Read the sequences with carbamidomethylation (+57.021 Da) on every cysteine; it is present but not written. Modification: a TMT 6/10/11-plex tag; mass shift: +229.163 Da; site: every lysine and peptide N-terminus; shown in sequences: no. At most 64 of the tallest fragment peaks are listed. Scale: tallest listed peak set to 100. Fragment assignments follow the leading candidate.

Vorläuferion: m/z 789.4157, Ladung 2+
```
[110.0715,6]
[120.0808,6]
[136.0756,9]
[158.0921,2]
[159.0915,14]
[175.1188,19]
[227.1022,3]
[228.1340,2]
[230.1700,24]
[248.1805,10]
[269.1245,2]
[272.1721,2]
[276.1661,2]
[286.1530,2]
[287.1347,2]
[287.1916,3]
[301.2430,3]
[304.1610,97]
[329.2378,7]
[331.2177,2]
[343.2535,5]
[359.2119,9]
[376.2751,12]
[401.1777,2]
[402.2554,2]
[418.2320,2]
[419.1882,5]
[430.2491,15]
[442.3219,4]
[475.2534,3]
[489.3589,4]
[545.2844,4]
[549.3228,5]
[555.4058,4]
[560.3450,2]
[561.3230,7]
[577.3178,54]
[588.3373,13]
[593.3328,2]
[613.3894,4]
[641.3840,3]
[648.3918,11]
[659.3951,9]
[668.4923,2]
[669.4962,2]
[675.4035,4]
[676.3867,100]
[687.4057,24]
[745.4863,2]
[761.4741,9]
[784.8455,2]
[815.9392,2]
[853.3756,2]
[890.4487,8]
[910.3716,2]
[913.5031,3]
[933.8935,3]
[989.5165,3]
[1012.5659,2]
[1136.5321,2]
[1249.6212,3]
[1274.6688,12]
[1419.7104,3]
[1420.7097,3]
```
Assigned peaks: 120.08 imm(F) | 158.09 y1-NH3 | 175.12 y1 | 230.17 tag ion | 286.15 y2-H2O | 287.13 y2-NH3 | 287.19 b1 | 304.16 y2 | 401.18 y3-H2O | 418.23 b2 | 419.19 y3 | 475.25 b3 | 560.35 a4 | 588.34 b4 | 687.41 b5 | 913.50 b7 | 1012.57 b8 | 1274.67 b10
Proposed peptide: GMGLVPEVFN(+0.98)ER, firm
Modified residues: deamidation on N10
Formula: C67[13C]4H113N16[15N]O21S
Matched intensity: 38%
Backbone bonds with an ion: 10 of 11
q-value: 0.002
From protein: Amidophosphoribosyltransferase (purF, A0A6P1ZEC1)
Taxon: Oceanidesulfovibrio marinus

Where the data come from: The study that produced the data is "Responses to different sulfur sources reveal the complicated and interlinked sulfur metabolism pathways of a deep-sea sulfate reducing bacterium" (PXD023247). Sample source (organism): Oceanidesulfovibrio marinus. Sample details: run type: fraction series; strain: CS1; material: cells. The proteins were cleaved with trypsin. MS instrument: Q Exactive Plus | fragmentation: HCD.